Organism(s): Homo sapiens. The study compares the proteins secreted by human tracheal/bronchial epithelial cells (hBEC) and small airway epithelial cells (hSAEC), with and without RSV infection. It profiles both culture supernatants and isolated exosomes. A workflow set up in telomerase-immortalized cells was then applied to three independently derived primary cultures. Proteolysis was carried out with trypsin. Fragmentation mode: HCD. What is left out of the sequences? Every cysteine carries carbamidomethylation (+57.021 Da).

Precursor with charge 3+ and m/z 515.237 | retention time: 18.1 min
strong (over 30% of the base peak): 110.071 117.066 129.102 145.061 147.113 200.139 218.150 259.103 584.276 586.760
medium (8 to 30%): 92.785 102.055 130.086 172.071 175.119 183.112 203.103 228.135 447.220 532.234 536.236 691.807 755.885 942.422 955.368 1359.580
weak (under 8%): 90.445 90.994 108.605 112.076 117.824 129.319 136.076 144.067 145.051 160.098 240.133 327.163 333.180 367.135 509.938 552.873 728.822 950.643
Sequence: SGNLTEDDKHNN[Deamidated]AK (good, 95%)
Calculated monoisotopic mass: 1542.6910 Da | Protein's organism: Homo sapiens | Precursor neutral mass: 1542.689 Da
Annotation: 102.055 -> E immonium, 110.071 -> H immonium, 117.066 -> a2, 129.102 -> y1-H2O, 130.086 -> y1-NH3, 145.061 -> b2, 147.113 -> y1, 172.071 -> internal-GN, 200.139 -> y2-H2O, 218.150 -> y2, 228.135 -> internal-NL, 259.103 -> b3, 333.180 -> y3, 367.135 -> internal-HNN[Deamidated], 447.220 -> y4, 536.236 -> y9²⁺, 584.276 -> y5, 586.760 -> y10²⁺, 691.807 -> y12-NH3²⁺, 942.422 -> y8